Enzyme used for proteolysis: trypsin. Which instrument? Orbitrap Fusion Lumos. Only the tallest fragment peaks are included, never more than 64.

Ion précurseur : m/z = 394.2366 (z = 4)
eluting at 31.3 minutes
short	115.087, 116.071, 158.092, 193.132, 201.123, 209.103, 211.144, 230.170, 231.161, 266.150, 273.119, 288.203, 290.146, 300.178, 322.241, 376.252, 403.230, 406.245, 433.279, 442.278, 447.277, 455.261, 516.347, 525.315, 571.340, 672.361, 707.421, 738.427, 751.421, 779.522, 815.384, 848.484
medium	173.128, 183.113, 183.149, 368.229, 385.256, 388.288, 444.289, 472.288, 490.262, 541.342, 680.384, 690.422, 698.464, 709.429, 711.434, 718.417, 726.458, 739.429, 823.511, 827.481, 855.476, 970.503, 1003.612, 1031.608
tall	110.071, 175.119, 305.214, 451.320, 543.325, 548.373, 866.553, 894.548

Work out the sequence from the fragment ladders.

The precursor has m/z 394.2366 and charge 4+, which gives a neutral mass of 1572.917 Da.

y series read C-terminus first; origin at water plus a proton (19.018):
y1 175.119: +156.101 = R
y2 288.203: +113.084 = L/I
y3 385.256: +97.053 = P
y4 472.288: +87.032 = S
y5 543.325: +71.037 = A
y6 680.384: +137.059 = H
y7 751.421: +71.037 = A
From: last y ion; to: whole peptide (MH+); difference: 822.50 = a gap, not read here

Take a proton (1.007) as the start and read the b series from the N-terminus:
b? 726.458: +725.451 = a gap, not read here
b? 823.511: +97.053 = P
b? 894.548: +71.037 = A
b? 1031.608: +137.060 = H

These singly charged ions give only part of the sequence: <725.451>PAHASPLR. L stands for leucine or isoleucine, which have the same mass.

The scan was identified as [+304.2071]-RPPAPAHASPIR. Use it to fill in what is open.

- [+304.2071]-RPPA: calculated 725.451, observed 725.451
The whole peptide comes to 1572.917 Da, against 1572.917 measured.

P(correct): 0.99
Fragment matches:
m/z 110.071: imm. H
m/z 158.092: y1-NH3
m/z 175.119: y1
m/z 183.149: int PI-CO
m/z 193.132: y3^2
m/z 209.103: int AH
m/z 211.144: int PI
m/z 231.161: b1^2
m/z 266.150: int PPA
m/z 288.203: y2
m/z 305.214: tag ion
m/z 368.229: y3-NH3
m/z 385.256: y3
m/z 455.261: y4-NH3
m/z 472.288: y4
m/z 525.315: y5-H2O
m/z 541.342: b2-NH3
m/z 543.325: y5
m/z 680.384: y6
m/z 698.464: a4
m/z 709.429: b4-NH3
m/z 726.458: b4
m/z 751.421: y7
m/z 823.511: b5
m/z 866.553: a6
m/z 894.548: b6
m/z 1003.612: a7
m/z 1031.608: b7
Probable second peptide in the scan: [+304.2071]-RQEHDISLDR [z=4] - y2 290.146, y3 403.230, y4 490.262, b3 718.417, b4 855.476, b5 970.503